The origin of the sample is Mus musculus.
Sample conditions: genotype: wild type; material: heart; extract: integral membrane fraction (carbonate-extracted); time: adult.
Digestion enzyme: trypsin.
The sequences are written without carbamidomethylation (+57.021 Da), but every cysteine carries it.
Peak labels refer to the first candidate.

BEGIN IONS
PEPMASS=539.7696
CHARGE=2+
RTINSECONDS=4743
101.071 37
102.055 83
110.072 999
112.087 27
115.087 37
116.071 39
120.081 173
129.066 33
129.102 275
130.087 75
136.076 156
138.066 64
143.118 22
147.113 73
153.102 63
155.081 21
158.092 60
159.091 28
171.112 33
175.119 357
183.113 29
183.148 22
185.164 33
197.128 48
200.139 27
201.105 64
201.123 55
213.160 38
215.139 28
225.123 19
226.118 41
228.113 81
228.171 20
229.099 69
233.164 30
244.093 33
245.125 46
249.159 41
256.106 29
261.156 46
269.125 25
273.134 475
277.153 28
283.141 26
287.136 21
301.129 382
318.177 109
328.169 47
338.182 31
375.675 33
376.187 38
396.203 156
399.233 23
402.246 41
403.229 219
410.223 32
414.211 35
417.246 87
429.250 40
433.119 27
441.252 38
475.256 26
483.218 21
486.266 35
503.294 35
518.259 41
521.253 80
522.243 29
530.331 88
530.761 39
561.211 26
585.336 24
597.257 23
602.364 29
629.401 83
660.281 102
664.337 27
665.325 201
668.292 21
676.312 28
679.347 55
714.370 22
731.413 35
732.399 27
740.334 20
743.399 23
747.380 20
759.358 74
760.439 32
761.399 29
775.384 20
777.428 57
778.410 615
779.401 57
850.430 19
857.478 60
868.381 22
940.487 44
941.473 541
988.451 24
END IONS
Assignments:
- 175.12: y1+ +R
- 403.23: y3+ +VQ[+0.9840]
- 518.26: y4+ +D
- 665.33: y5+ +F
- 778.41: y6+ +L
- 941.47: y7+ +Y
- 301.13: b2+ +HY
- 414.21: b3+ +L
- 676.31: b5+ +FD
- 775.38: b6+ +V
- 158.09: y1-NH3+
- 287.14: y2-NH3+
- 396.20: b3-H2O+
- 273.13: a2+
- 747.38: a6+
- 530.76: precursor-H2O++
- 249.16: internal YL-CO
- 277.15: internal YL
- 376.19: internal LFD
- 475.26: internal LFDV
- 110.07: imm(H)
- 112.09: imm(R-NH3)
- 120.08: imm(F)
- 136.08: imm(Y)
Interpretation: HYLFDVQ[+0.9840]R, probability 99%
Calculated mass: 1077.5243 Da; Bond coverage: 7 of 7; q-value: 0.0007; Protein match: ATP synthase peripheral stalk subunit b, mitochondrial (Atp5pb, Q9CQQ7); Location: 164-171; Organism: Mus musculus; Precursor neutral mass: 1077.525 Da; Order not fixed by the main ion series: none